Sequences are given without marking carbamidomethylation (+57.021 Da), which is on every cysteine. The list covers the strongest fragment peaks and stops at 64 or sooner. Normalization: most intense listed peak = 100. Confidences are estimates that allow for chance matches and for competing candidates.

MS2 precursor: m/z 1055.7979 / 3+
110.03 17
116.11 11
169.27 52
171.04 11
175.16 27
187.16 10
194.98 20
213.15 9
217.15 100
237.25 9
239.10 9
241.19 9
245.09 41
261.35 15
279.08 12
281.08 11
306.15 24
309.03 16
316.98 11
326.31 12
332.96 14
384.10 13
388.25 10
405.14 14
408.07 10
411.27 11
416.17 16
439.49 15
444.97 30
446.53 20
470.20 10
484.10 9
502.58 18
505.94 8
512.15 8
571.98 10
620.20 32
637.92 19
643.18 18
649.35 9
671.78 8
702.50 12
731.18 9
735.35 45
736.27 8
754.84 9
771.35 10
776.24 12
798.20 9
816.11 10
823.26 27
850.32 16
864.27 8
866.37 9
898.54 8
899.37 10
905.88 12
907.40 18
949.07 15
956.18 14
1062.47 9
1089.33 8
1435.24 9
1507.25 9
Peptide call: IMEEGM(+15.99)GQTISCPAHGCDILVDDNTVMR
Assignment confidence: 0.75
Other possibilities: IM(+15.99)EEGMGQTISCPAHGCDILVDDNTVMR, 0.15
Neutral mass: 3164.372 Da
Ions assigned (first sequence):
110.03 17 imm(H)
116.11 11 none
169.27 52 none
171.04 11 none
175.16 27 y(1)
187.16 10 none
194.98 20 none
213.15 9 none
217.15 100 a(2)
237.25 9 none
239.10 9 none
241.19 9 none
245.09 41 b(2)
261.35 15 none
279.08 12 none
281.08 11 none
306.15 24 y(2)
309.03 16 none
316.98 11 none
326.31 12 none
332.96 14 none
384.10 13 none
388.25 10 y(3)-NH3
405.14 14 y(3)
408.07 10 none
411.27 11 none
416.17 16 none
439.49 15 none
444.97 30 none
446.53 20 none
470.20 10 none
484.10 9 none
502.58 18 none
505.94 8 none
512.15 8 none
571.98 10 none
620.20 32 y(5)
637.92 19 none
643.18 18 none
649.35 9 none
671.78 8 none
702.50 12 none
731.18 9 none
735.35 45 y(6)
736.27 8 none
754.84 9 none
771.35 10 none
776.24 12 none
798.20 9 none
816.11 10 none
823.26 27 y(14)++
850.32 16 y(7)
864.27 8 a(8)
866.37 9 none
898.54 8 none
899.37 10 none
905.88 12 none
907.40 18 y(16)++
949.07 15 none
956.18 14 none
1062.47 9 y(9)
1089.33 8 b(10)-NH3
1435.24 9 none
1507.25 9 none

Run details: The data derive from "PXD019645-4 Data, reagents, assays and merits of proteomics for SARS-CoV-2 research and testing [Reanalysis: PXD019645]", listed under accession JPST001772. The protease here was trypsin. Instrument of acquisition: Orbitrap Fusion Lumos. MS2 resolution: low (0.5 m/z tolerance).